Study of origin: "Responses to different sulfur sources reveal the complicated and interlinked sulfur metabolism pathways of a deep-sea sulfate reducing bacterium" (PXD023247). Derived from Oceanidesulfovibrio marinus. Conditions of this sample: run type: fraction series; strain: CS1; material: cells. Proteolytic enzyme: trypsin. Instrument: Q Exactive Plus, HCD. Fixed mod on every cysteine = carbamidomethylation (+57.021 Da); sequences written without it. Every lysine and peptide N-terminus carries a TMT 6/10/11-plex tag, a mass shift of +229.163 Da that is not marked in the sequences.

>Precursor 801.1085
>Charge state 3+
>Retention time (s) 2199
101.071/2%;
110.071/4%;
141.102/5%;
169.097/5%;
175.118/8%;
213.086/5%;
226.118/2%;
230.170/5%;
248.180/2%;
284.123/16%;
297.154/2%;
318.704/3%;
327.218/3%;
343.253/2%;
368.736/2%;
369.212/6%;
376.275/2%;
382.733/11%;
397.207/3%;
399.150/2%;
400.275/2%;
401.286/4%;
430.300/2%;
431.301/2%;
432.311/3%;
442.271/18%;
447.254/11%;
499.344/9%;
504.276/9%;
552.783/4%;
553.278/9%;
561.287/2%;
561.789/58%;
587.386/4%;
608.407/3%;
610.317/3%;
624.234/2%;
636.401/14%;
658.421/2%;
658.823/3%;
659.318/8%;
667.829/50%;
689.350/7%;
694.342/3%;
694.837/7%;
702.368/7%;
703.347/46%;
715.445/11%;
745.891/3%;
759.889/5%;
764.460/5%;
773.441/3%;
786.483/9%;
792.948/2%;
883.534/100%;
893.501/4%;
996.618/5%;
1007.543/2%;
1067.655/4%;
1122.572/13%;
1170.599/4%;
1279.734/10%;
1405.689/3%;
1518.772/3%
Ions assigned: y9 at 883.534; b8 2+ at 561.789; b10 2+ at 667.829; b11 2+ at 703.347; y9 2+ at 442.271; int. PDA at 284.123; b4 at 636.401; b8 at 1122.572; b5 2+ at 382.733; y7 at 715.445; b6 2+ at 447.254; y13 at 1279.734; b3 at 499.344; b8-NH3 2+ at 553.278; y8 at 786.483; b7 2+ at 504.276; y1 at 175.118; b10-NH3 2+ at 659.318; b11-NH3 2+ at 694.837; int. DP at 213.086; int. PA-CO at 141.102; cleaved tag at 230.170; y10 at 996.618; int. PA at 169.097; b12 2+ at 759.889; b5 at 764.460; y11 at 1067.655; b8-H2O 2+ at 552.783; Imm-H at 110.071; b6 at 893.501; y5 at 587.386; b12 at 1518.772; b10-H2O 2+ at 658.823; b9 2+ at 610.317; b11 at 1405.689; int. PDAI at 397.207; b11-H2O 2+ at 694.342; b4 2+ at 318.704; a4 at 608.407; int. PAGA at 297.154; int. DPDA at 399.150; y6 at 658.421; b1 at 343.253; int. PAG at 226.118; Imm-Q at 101.071; b2 at 400.275; b7 at 1007.543
Likeliest peptide: LGVHQENDPDAIPAGATVVIR (near certain)
Modified residues: only the fixed ones; Chemical formula: C102[13C]4H174N29[15N]O33; Precursor mass error: +3.0 ppm; Bonds covered: 17 of 20; Residues whose order the peaks leave open: T17-I20